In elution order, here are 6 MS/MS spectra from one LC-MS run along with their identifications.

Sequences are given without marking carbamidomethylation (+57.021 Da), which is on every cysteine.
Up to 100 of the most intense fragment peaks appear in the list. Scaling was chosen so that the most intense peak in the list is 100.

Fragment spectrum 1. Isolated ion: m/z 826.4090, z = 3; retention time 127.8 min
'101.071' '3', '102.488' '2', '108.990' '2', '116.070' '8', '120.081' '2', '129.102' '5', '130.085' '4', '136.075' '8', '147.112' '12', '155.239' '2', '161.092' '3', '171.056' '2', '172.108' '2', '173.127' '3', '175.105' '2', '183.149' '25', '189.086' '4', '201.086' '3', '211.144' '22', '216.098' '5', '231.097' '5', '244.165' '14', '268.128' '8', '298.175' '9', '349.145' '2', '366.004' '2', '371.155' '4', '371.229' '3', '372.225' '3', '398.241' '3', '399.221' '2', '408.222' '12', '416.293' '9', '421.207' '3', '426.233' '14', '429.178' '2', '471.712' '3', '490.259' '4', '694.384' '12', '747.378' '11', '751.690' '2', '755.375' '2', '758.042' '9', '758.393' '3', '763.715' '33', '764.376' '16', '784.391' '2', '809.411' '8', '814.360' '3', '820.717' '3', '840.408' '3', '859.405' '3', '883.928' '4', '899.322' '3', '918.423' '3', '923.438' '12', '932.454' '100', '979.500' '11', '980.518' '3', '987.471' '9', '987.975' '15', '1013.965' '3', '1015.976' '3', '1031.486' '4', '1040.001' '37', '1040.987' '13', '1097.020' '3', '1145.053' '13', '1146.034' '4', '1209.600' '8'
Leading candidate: STPLSQPSAN(deam)GVQTEGLDYDRLK
Certainty: almost certain
Other contenders: none
Elemental formula: C105H169N29O40 | Precursor mass error: -1.2 ppm | Source protein: Protein enabled homolog (ENAH, Q8N8S7)
Fragment matches:
immonium Q	101.071
y1-H2O	129.102
y1-NH3	130.085
immonium Y	136.075
y1	147.112
a2	161.092
int PL-CO	183.149
b2	189.086
int PL	211.144
int SQ	216.098
int TE	231.097
b3-H2O	268.128
int PLS	298.175
int PSAN(deam)	371.155
a4	371.229
b4	399.221
y3	416.293
int PLSQ	426.233
y8^2	490.259
y5	694.384
y13^2	747.378
y21^3	763.715
y6	809.411
precursor-NH3^3	820.717
y15^2	840.408
y16^2	883.928
y17-H2O^2	923.438
y17^2	932.454
y8	979.500
y18-H2O^2	987.471
y18-NH3^2	987.975
y19-NH3^2	1031.486
y19^2	1040.001
y21^2	1145.053
y10	1209.600

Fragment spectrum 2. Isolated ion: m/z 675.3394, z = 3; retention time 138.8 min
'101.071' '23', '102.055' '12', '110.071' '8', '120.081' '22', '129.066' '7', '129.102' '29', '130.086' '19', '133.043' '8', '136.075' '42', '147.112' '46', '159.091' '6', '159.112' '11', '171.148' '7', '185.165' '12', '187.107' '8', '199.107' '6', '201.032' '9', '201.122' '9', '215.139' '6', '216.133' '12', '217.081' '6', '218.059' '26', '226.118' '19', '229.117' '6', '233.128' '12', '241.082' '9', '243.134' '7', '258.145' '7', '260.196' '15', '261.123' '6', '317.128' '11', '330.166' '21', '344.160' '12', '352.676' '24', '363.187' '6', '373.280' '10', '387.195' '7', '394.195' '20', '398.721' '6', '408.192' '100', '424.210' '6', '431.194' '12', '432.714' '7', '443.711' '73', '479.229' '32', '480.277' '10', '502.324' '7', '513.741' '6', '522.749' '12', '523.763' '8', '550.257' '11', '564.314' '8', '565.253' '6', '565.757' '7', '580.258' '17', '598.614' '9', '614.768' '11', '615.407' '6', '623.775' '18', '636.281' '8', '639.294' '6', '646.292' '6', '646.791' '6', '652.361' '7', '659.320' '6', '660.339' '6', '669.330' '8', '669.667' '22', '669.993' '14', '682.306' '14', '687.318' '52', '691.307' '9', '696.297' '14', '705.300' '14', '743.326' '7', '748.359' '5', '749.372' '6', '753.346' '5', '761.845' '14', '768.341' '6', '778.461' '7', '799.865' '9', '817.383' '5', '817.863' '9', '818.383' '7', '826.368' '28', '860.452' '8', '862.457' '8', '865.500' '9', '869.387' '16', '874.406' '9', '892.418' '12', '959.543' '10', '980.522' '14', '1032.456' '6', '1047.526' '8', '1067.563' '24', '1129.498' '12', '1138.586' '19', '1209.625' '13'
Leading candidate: (ac)-STRYHQAASDSYLELLK
Certainty: almost certain
Other contenders: none
Elemental formula: C89H138N24O30 | Precursor mass error: -2.3 ppm | Source protein: Ankyrin repeat and SAM domain-containing protein 4B (ANKS4B, Q8N8V4)
Fragment matches:
immonium Q	101.071
a1	102.055
immonium H	110.071
y1-H2O	129.102
y1-NH3	130.086
immonium Y	136.075
y1	147.112
int LE-CO	215.139
int LE	243.134
y2	260.196
b5^2	344.160
y3	373.280
b3	387.195
b6^2	408.192
b7^2	443.711
b8^2	479.229
y4	502.324
b9-H2O^2	513.741
b9^2	522.749
b4	550.257
b10^2	580.258
b11-H2O^2	614.768
y5	615.407
b11^2	623.775
a5	659.320
y12-H2O^2	660.339
precursor-H2O^3	669.330
precursor-NH3^3	669.667
b5	687.318
b12-H2O^2	696.297
b12^2	705.300
b13-NH3^2	753.346
b13^2	761.845
y6	778.461
b14-NH3^2	817.863
b14^2	826.368
y7	865.500
b7-NH3	869.387
b15-NH3^2	874.406
y8	980.522
y9	1067.563
y10	1138.586
y11	1209.625

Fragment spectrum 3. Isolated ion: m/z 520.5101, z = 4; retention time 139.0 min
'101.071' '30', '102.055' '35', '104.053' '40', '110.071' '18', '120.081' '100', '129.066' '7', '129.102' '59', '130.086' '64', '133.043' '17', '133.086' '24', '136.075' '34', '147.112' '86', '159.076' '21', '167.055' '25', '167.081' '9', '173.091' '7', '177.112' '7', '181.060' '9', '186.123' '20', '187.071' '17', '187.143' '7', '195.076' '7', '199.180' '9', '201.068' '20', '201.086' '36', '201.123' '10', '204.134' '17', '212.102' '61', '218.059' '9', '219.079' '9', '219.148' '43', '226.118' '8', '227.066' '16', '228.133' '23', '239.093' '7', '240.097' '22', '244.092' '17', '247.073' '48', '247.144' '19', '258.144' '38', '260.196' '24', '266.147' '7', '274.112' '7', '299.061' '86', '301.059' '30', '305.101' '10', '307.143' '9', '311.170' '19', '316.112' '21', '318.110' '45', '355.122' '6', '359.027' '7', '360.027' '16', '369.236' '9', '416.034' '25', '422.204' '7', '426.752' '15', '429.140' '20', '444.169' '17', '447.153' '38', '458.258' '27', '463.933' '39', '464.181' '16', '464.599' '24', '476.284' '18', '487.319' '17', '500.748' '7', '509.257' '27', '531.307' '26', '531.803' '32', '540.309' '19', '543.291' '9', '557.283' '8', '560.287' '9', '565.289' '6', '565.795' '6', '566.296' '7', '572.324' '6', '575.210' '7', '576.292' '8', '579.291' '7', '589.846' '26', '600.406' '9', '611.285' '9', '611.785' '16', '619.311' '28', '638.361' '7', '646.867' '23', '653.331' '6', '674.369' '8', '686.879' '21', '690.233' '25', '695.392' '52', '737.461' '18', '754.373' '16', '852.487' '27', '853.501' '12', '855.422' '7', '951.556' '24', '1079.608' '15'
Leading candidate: MDAEQDPNVQVDHLNLLK
Certainty: almost certain
Other contenders: none
Elemental formula: C88H143N25O31S | Precursor mass error: +0.5 ppm | Source protein: Nucleobindin-1 (NUCB1, Q02818)
Fragment matches:
immonium Q	101.071
immonium E	102.055
immonium M	104.053
immonium H	110.071
y1-H2O	129.102
y1-NH3	130.086
y1	147.112
y3^2	187.143
a2	219.079
b2	247.073
y2	260.196
int PNV	311.170
int DAE	316.112
b3	318.110
y6^2	369.236
y7^2	426.752
b4-H2O	429.140
int DAEQ	444.169
b4	447.153
y12^3	463.933
y8^2	476.284
y4	487.319
y9-H2O^2	531.307
y9-NH3^2	531.803
y9^2	540.309
b5	575.210
y10^2	589.846
y5	600.406
y11-NH3^2	638.361
y11^2	646.867
y12-NH3^2	686.879
b6	690.233
y12^2	695.392
y6	737.461
y7	852.487
y8	951.556
y9	1079.608

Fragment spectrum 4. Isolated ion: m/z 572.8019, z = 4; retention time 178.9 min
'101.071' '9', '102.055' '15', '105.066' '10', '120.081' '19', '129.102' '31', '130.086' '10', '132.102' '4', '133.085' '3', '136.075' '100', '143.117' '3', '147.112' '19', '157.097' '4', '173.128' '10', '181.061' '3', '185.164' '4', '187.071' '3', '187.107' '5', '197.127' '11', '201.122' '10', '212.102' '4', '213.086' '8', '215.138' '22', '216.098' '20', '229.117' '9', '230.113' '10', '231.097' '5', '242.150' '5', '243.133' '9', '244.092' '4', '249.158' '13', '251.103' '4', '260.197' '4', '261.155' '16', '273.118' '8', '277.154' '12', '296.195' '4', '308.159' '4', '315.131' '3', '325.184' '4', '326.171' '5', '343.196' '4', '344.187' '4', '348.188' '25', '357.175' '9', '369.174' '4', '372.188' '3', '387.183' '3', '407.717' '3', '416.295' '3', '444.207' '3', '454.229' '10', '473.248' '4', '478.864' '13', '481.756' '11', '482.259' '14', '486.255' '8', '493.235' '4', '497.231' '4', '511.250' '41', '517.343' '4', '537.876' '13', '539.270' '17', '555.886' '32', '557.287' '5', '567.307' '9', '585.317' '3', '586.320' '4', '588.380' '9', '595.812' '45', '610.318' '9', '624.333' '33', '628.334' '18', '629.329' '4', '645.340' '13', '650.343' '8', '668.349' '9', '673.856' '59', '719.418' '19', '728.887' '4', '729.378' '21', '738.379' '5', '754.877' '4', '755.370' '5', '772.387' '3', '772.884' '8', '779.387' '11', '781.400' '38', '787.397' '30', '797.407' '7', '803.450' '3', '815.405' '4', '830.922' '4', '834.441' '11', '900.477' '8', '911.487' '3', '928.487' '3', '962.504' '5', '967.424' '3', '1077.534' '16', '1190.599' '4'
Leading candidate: LSLQDAVSQGVIDQDMATRLK
Certainty: almost certain
Other contenders: none
Elemental formula: C96H166N28O34S | Precursor mass error: -2.5 ppm | Source protein: Desmoplakin (DSP, P15924)
Fragment matches:
immonium Q	101.071
y1-H2O	129.102
y1-NH3	130.086
y1	147.112
a2	173.128
b2	201.122
y2	260.197
int SQG	273.118
b3-H2O	296.195
int QDA	315.131
int LQD	357.175
int VSQG	372.188
y3	416.295
int SLQD	444.207
y8-NH3^2	473.248
y8^2	481.756
y4	517.343
y9^2	539.270
b5	557.287
y5	588.380
y10^2	595.812
b6-H2O	610.318
b6	628.334
y11^2	645.340
y12^2	673.856
y6	719.418
y13-H2O^2	728.887
y13-NH3^2	729.378
y14-H2O^2	772.387
y14-NH3^2	772.884
y14^2	781.400
b8-NH3	797.407
y15^2	830.922
y7	834.441
y8	962.504
y9	1077.534
y10	1190.599

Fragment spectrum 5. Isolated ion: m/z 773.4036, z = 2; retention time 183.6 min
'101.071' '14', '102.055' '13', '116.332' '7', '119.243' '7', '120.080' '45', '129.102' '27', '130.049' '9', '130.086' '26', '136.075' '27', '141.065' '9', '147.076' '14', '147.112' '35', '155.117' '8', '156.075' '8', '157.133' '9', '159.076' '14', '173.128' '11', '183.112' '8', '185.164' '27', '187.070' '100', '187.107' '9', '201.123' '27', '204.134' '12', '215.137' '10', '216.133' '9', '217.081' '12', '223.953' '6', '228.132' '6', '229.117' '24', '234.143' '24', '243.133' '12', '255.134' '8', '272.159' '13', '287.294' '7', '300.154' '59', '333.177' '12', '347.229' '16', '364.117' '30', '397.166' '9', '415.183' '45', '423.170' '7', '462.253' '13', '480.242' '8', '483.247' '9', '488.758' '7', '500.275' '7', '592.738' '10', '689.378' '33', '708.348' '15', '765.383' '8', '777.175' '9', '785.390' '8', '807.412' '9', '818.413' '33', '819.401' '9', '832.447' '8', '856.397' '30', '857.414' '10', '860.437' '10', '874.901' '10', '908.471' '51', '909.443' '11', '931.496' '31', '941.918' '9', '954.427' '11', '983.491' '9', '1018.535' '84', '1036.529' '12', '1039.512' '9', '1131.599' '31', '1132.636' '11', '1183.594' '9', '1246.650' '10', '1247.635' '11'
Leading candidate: GELDLSLENLDLSK
Certainty: almost certain
Other contenders: none
Elemental formula: C66H112N16O26 | Precursor mass error: -0.5 ppm | Source protein: OTU domain-containing protein 4 (OTUD4, Q01804)
Fragment matches:
immonium E	102.055
y1-H2O	129.102
y1-NH3	130.086
y1	147.112
a2	159.076
int LS-CO	173.128
int LS-H2O	183.112
b2	187.070
int LS	201.123
int EL-CO	215.137
y2-H2O	216.133
int NL	228.132
int LD	229.117
y2	234.143
int EL	243.133
a3	272.159
b3	300.154
y3	347.229
b4-H2O	397.166
b4	415.183
y4	462.253
y6	689.378
y7	818.413
b8	857.414
y8	931.496
b9-NH3	954.427
y9	1018.535
y10	1131.599
y11	1246.650

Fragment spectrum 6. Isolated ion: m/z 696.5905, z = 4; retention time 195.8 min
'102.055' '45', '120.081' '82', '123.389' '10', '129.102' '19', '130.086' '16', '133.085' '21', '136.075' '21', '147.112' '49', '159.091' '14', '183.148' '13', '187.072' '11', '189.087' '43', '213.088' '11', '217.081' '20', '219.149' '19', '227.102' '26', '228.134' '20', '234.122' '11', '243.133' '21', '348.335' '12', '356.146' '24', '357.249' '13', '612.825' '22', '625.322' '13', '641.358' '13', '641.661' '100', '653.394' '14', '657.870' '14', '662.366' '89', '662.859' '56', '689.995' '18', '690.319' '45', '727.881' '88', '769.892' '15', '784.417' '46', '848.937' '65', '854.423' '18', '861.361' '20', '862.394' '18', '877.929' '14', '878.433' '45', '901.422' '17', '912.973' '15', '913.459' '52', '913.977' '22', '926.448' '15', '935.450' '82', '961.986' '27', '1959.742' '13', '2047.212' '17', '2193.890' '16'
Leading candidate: LNFNGEGEPEELMVDNWRPAQPLK
Certainty: highly likely
Other contenders: none
Elemental formula: C123H187N33O39S | Precursor mass error: -2.0 ppm | Source protein: Carbonic anhydrase 2 (CA2, P00918)
Fragment matches:
immonium E	102.055
immonium F	120.081
y1-H2O	129.102
y1-NH3	130.086
y1	147.112
immonium W	159.091
int GE	187.072
int EP	227.102
b2	228.134
int EL	243.133
int EPE	356.146
y3	357.249
y10^2	612.825
y16^3	641.661
y6	653.394
y11^2	662.366
y12^2	727.881
y13^2	784.417
y14^2	848.937
b8	861.361
y15^2	913.459
y16^2	961.986

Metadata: The sample comes from Homo sapiens. Conditions of this sample: material: colorectal tissue, microdissected cells (FFPE); clinical group: normal mucosa. Proteins were proteolysed with trypsin. Fragment ions were generated by HCD.